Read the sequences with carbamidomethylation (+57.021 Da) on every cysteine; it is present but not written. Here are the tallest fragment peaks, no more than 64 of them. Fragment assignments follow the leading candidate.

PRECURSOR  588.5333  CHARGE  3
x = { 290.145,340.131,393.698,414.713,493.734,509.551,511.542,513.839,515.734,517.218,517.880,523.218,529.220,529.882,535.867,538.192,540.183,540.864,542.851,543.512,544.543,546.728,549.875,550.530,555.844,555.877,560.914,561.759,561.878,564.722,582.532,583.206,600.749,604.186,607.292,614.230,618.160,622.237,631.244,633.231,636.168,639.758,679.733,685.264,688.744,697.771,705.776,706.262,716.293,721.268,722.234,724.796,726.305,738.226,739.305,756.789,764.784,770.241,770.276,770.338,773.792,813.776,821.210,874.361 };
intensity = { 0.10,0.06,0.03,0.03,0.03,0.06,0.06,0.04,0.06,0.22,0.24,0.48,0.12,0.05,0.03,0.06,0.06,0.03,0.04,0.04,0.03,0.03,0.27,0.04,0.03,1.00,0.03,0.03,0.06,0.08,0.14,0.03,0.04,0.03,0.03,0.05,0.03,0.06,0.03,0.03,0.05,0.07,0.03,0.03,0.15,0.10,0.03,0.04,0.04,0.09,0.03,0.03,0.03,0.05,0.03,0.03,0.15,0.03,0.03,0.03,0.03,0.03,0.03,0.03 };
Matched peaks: 290.145 is y(2) +DR, 564.722 is y(8)²⁺, 622.237 is y(9)²⁺ +D, 513.839 is y(11)³⁺ +DT(+79.97), 813.776 is y(12)²⁺ +S, 542.851 is y(12)³⁺, 340.131 is b(3) +HSD, 636.168 is b(5) +T(+79.97)D, 414.713 is y(6)-H2O²⁺, 515.734 is y(8)-H3PO4²⁺, 721.268 is y(11)-H3PO4²⁺, 764.784 is y(12)-H3PO4²⁺, 538.192 is b(5)-H3PO4, 618.160 is b(5)-H2O, 631.244 is b(10)-H3PO4²⁺, 688.744 is b(11)-H3PO4²⁺, 555.877 is prec-H3PO4³⁺, 582.532 is prec-H2O³⁺
Putative IDs:
1) HSDT(+79.97)DS(+79.97)DRREDDR [70%]
2) HS(+79.97)DTDS(+79.97)DRREDDR [30%]
Protein's organism: Homo sapiens

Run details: Sample from Homo sapiens. The proteins had been digested by trypsin. Source instrument: autoflex.